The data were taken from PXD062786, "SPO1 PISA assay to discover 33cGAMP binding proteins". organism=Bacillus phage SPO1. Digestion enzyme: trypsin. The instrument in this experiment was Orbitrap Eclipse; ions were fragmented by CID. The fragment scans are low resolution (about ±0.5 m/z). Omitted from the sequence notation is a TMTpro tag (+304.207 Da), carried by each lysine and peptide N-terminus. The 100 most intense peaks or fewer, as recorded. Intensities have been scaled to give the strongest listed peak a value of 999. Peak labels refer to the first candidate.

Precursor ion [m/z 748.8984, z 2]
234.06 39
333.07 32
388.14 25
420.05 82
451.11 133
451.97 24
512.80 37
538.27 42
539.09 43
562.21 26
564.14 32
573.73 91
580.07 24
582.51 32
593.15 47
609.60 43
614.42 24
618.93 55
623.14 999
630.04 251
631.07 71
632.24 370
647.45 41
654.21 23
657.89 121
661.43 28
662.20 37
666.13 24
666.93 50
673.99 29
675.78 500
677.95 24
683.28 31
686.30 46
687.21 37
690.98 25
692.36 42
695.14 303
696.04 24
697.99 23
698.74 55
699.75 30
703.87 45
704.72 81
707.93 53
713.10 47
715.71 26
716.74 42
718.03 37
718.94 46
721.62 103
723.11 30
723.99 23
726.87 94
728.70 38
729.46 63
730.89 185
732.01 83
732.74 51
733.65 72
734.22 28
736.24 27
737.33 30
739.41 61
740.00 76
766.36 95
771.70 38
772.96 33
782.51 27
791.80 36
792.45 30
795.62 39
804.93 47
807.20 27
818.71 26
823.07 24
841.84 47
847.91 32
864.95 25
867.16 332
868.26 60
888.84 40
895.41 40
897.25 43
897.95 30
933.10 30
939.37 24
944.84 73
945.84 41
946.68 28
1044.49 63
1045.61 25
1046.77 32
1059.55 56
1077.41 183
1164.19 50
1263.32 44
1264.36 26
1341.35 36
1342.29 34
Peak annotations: 234.06 = y3, 333.07 = y4, 420.05 = y5, 630.04 = y7, 631.07 = y7 isotope, 766.36 = b5, 867.16 = b6, 868.26 = b6 isotope, 1077.41 = b8
Sequence: AGGEFTPLSVSGA
Match probability: 0.70
Runners-up: none
Measured neutral mass: 1495.782 Da